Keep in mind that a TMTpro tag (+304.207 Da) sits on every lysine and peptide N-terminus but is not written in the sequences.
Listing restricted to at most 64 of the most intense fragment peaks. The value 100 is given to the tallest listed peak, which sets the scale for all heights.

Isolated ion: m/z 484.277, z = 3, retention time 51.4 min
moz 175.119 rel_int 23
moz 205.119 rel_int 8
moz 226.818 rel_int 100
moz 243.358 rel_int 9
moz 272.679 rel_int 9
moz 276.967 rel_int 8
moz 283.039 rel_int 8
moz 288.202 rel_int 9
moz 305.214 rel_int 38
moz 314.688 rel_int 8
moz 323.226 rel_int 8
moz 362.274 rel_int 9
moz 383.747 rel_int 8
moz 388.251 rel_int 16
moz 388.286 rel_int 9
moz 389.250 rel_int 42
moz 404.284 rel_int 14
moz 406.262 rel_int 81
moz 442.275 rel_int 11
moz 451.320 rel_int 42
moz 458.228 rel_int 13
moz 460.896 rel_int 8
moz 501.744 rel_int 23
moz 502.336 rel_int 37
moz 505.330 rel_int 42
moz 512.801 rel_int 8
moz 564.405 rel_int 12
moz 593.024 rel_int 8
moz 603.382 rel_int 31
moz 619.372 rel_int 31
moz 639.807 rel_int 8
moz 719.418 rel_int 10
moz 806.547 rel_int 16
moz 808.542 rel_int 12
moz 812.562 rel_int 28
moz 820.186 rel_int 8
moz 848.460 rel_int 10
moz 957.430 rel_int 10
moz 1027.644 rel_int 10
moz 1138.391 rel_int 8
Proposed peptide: TVNNDTLTIR
Assignment confidence: high, 99%
Next best: none found
Modified residues: only the fixed ones; Formula: C55[13C]7H108N16[15N]2O21; Calculated mass: 1449.8112 Da; Cleavages seen: 8 of 9; Order not fixed by the main ion series: N4-D5
Fragment annotation:
mz,ion
406.26,b1
389.25,y3
505.33,b2
305.21,whole tag
502.34,y4
619.37,b3
603.38,y5
175.12,y1
288.20,y2

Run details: The proteins were cleaved with trypsin. These spectra were measured on Orbitrap Fusion Lumos.